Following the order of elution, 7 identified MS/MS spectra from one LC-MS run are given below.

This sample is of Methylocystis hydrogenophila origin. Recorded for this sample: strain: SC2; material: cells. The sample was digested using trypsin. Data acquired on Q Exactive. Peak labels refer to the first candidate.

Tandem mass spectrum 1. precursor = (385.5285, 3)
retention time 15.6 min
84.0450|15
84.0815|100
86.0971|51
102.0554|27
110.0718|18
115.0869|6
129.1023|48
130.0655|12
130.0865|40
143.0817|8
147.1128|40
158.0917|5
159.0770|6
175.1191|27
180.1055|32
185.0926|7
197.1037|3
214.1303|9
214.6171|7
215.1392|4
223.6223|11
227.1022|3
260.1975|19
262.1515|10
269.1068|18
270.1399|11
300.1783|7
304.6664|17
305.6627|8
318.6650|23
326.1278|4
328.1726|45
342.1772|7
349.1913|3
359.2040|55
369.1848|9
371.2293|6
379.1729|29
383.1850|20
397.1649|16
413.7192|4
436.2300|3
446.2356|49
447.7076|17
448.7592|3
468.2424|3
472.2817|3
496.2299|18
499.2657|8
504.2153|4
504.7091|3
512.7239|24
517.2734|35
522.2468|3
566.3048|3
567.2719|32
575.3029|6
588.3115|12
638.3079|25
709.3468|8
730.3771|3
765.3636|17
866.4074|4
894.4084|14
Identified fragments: 110.0718 = imm H, 158.0917 = y1-NH3, 175.1191 = y1, 180.1055 = y3++, 214.6171 = y4-H2O++, 223.6223 = y4++, 262.1515 = y2, 269.1068 = b2, 326.1278 = b3, 342.1772 = y3-NH3, 359.2040 = y3, 397.1649 = b4, 446.2356 = y4, 468.2424 = a5, 496.2299 = b5, 499.2657 = y5-H2O, 517.2734 = y5, 567.2719 = b6, 588.3115 = y6, 638.3079 = b7, 709.3468 = b8
Ranking:
  MHGAVAAASPSR	0.99
PTMs: none | Precursor error: -2.2 ppm | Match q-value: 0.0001 | Residues the ladder does not order: M1-H2

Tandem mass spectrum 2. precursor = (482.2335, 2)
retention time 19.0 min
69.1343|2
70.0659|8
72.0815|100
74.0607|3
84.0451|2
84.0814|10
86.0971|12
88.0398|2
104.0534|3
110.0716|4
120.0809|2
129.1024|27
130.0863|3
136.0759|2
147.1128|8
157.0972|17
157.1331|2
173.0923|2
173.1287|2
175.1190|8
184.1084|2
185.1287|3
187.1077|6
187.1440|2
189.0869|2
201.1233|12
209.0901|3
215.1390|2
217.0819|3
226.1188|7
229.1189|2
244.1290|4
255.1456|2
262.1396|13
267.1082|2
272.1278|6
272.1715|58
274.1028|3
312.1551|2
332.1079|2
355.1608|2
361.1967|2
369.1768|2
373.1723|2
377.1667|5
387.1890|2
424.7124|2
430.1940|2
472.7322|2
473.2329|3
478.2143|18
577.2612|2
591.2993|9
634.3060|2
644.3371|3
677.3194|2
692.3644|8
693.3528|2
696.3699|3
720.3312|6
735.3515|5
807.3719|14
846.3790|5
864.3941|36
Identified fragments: 72.0815 = imm V, 74.0607 = imm T, 84.0814 = imm K-NH3, 86.0971 = imm L/I, 88.0398 = imm D, 129.1024 = a2, 130.0863 = y1-NH3, 147.1128 = y1, 157.0972 = b2, 187.1440 = TI-CO internal, 189.0869 = DT-CO internal, 215.1390 = TI internal, 217.0819 = DT internal, 244.1290 = a3, 262.1396 = y2, 274.1028 = GDT internal, 332.1079 = TDD internal, 355.1608 = b4-H2O, 373.1723 = b4, 377.1667 = y3, 387.1890 = GDTI internal, 473.2329 = precursor-H2O++, 478.2143 = y4, 591.2993 = y5, 807.3719 = y7, 846.3790 = y8-H2O, 864.3941 = y8
Ranking:
  VGDTITDDK	0.99
PTMs: none | Precursor error: -3.3 ppm | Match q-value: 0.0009 | Residues the ladder does not order: D3-T4

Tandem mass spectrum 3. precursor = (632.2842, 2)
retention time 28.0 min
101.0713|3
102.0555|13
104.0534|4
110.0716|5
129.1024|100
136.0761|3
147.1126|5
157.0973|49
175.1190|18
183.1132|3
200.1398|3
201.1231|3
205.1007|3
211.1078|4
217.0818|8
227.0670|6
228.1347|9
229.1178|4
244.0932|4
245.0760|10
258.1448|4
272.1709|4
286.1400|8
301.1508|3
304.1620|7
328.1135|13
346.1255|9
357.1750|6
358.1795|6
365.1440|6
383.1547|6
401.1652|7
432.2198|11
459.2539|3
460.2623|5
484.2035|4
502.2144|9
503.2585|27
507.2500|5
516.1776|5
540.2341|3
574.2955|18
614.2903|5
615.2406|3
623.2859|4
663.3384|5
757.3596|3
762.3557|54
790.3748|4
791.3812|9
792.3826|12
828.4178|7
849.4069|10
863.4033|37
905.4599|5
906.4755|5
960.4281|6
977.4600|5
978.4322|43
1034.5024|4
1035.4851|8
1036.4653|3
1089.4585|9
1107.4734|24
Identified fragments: 101.0713 = imm Q, 102.0555 = imm E, 104.0534 = imm M, 129.1024 = a2, 157.0973 = b2, 175.1190 = y1, 201.1231 = VE-CO internal, 211.1078 = VE-H2O internal, 217.0818 = DT internal, 227.0670 = ED-H2O internal, 229.1178 = VE internal, 245.0760 = ED internal, 258.1448 = a3, 286.1400 = b3, 304.1620 = y2, 328.1135 = EDT-H2O internal, 346.1255 = EDT internal, 383.1547 = b4-H2O, 401.1652 = b4, 432.2198 = y3, 484.2035 = b5-H2O, 502.2144 = b5, 503.2585 = y4, 574.2955 = y5, 614.2903 = y6-NH3, 615.2406 = b6-H2O, 623.2859 = precursor-H2O++, 762.3557 = y7, 863.4033 = y8, 978.4322 = y9, 1089.4585 = b11, 1107.4734 = y10
Ranking:
  GVEDTMGAAQER	0.99
PTMs: none | Precursor error: -1.8 ppm | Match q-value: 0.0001 | Residues the ladder does not order: G1-V2, M6-G7

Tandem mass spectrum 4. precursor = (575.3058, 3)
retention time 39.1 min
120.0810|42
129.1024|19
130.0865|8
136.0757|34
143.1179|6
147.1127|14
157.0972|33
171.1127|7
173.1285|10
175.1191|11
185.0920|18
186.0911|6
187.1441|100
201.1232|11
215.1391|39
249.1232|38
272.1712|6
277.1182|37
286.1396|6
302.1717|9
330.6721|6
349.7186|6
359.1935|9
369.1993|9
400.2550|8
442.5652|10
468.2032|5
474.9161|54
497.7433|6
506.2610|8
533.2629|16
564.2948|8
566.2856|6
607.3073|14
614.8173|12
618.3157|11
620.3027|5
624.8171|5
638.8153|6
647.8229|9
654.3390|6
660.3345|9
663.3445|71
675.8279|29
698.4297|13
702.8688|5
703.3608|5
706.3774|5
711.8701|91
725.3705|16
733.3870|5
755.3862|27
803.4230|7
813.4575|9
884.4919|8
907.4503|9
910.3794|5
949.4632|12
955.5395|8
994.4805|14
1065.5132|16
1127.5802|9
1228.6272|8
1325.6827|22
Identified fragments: 129.1024 = y1-H2O, 130.0865 = y1-NH3, 147.1127 = y1, 157.0972 = GV internal, 173.1285 = LS-CO internal, 185.0920 = SP internal, 187.1441 = a2, 201.1232 = LS internal, 215.1391 = b2, 302.1717 = b3, 349.7186 = y7++, 400.2550 = y4, 474.9161 = y15+++, 564.2948 = y12++, 614.8173 = y13++, 654.3390 = b7, 663.3445 = y14++, 698.4297 = y7, 702.8688 = y15-H2O++, 703.3608 = y15-NH3++, 711.8701 = y15++, 755.3862 = y16++, 813.4575 = y8, 884.4919 = y9, 955.5395 = y10, 1127.5802 = y12, 1228.6272 = y13, 1325.6827 = y14
Ranking:
  TLSPPTGDAADAARPGVK	0.99
PTMs: none | Precursor error: +3.2 ppm | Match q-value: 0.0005 | Residues the ladder does not order: T1-L2, A12-R14, P15-V17
Likely also present: FEVDGIASSNVTHGHR [z=3] - 175.1191 = y1, 277.1182 = b2, 369.1993 = y3, 506.2610 = y4, 607.3073 = y5, 706.3774 = y6, 907.4503 = y8, 994.4805 = y9, 1065.5132 = y10

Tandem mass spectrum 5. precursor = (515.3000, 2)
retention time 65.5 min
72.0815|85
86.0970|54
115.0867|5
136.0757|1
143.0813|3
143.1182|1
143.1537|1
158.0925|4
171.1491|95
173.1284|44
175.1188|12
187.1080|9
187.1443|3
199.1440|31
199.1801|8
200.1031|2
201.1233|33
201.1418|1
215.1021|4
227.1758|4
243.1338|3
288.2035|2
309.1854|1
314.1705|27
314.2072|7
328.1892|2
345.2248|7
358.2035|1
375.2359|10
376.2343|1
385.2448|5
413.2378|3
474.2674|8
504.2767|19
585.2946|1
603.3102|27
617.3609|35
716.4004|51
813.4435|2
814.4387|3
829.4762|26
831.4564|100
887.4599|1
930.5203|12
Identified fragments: 86.0970 = imm L/I, 158.0925 = y1-NH3, 173.1284 = a2, 175.1188 = y1, 201.1233 = b2, 288.2035 = y2, 314.2072 = b3, 345.2248 = y3, 474.2674 = y4, 585.2946 = y5-H2O, 603.3102 = y5, 716.4004 = y6, 829.4762 = y7
Ranking:
  SLILEEGLR	0.99
PTMs: none | Precursor error: -1.1 ppm | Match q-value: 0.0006 | Residues the ladder does not order: S1-L2

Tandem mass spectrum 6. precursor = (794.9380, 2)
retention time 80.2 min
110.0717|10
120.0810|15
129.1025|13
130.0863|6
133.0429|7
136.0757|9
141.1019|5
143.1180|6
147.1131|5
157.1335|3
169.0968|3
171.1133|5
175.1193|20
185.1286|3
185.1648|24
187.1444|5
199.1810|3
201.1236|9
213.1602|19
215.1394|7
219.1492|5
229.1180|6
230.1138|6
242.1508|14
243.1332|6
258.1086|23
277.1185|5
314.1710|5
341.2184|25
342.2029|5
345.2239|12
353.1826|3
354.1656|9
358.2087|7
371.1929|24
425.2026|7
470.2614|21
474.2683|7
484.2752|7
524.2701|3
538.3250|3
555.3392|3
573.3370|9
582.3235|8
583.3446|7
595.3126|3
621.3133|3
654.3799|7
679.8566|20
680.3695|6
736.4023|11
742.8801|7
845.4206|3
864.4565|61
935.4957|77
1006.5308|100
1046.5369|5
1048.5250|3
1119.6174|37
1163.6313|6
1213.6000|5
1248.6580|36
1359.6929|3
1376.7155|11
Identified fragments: 136.0757 = imm Y, 143.1180 = GI-CO internal, 157.1335 = LA-CO internal, 171.1133 = GI internal, 175.1193 = y1, 185.1286 = LA internal, 185.1648 = a2, 201.1236 = VE-CO internal, 213.1602 = b2, 215.1394 = EL-CO internal, 229.1180 = VE internal, 230.1138 = QE-CO internal, 242.1508 = LQ internal, 243.1332 = EL internal, 258.1086 = QE internal, 314.1710 = ELA internal, 341.2184 = b3, 345.2239 = y3, 353.1826 = LQE-H2O internal, 371.1929 = LQE internal, 470.2614 = b4, 474.2683 = y4, 484.2752 = LQEL internal, 573.3370 = y5, 583.3446 = b5, 654.3799 = b6, 679.8566 = y13-H2O++, 736.4023 = y6, 864.4565 = y8, 935.4957 = y9, 1006.5308 = y10, 1119.6174 = y11, 1248.6580 = y12, 1359.6929 = y13-NH3, 1376.7155 = y13
Ranking:
  VLQELAAAGYVEGIR	0.99
PTMs: none | Precursor error: -0.4 ppm | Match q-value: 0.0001 | Residues the ladder does not order: V1-L2, A8-G9, G13-I14

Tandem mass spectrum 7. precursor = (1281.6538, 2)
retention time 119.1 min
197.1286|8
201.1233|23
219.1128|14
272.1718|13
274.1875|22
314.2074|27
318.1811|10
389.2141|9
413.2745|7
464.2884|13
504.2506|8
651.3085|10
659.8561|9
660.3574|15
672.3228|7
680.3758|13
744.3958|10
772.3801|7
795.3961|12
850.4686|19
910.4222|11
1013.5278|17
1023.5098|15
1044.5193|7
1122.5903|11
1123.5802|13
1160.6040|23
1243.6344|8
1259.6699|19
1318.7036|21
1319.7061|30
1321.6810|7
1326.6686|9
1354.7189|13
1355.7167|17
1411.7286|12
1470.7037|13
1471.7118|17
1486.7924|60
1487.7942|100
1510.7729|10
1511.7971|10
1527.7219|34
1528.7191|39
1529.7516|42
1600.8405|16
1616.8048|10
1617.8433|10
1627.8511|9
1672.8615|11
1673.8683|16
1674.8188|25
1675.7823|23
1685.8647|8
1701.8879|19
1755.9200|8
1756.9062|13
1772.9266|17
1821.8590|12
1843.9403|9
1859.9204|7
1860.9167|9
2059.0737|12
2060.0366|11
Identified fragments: 219.1128 = b2, 318.1811 = b3, 464.2884 = y4, 772.3801 = b8-H2O, 850.4686 = y8, 1013.5278 = y9, 1160.6040 = y10, 1259.6699 = y11, 1511.7971 = y14-H2O, 1600.8405 = y15, 1701.8879 = y16, 1772.9266 = y17, 2059.0737 = y21
Ranking:
  FAVWGGTAATAGNVVFYGTLDGFIK	0.99
PTMs: none | Precursor error: -0.9 ppm | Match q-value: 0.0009 | Residues the ladder does not order: F1-A2, G5-A8, A11-V14, G18-D21, G22-K25